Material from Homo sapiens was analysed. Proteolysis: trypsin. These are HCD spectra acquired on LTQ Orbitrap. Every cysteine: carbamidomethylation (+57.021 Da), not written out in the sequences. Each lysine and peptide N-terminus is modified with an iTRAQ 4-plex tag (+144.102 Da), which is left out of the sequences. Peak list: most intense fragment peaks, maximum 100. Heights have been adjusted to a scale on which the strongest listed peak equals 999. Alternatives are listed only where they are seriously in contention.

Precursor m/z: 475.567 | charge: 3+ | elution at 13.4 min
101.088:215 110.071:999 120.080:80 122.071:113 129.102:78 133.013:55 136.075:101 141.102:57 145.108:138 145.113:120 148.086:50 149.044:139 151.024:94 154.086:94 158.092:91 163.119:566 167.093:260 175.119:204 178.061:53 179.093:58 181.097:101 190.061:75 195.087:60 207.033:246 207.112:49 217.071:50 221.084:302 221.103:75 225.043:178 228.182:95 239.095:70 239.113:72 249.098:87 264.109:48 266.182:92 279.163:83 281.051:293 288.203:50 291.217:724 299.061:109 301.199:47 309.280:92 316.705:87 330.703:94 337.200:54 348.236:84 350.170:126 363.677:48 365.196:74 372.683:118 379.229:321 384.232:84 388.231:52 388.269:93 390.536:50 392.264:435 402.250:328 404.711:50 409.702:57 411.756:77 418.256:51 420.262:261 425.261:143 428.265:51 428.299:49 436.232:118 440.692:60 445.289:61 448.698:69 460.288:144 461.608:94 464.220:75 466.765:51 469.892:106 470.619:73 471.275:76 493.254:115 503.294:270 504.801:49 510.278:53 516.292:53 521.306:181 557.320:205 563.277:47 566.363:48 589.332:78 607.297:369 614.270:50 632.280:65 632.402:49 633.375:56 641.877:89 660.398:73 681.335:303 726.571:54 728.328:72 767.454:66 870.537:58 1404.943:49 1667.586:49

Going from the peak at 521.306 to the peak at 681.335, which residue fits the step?
The interval measures 160.029 and matches cysteine (C) with carbamidomethylation, residue mass 160.031.

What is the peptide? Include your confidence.
1. GYAGNHCETK - 0.99

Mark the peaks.
m/z 110.071: immonium H
m/z 136.075: immonium Y
m/z 291.217: y1
m/z 337.200: a2
m/z 363.677: b6-H2O 2+
m/z 365.196: b2
m/z 372.683: b6 2+
m/z 392.264: y2
m/z 409.702: y5 2+
m/z 436.232: b3
m/z 469.892: prec-NH3 3+
m/z 493.254: b4
m/z 503.294: y3-H2O
m/z 521.306: y3
m/z 607.297: b5
m/z 681.335: y4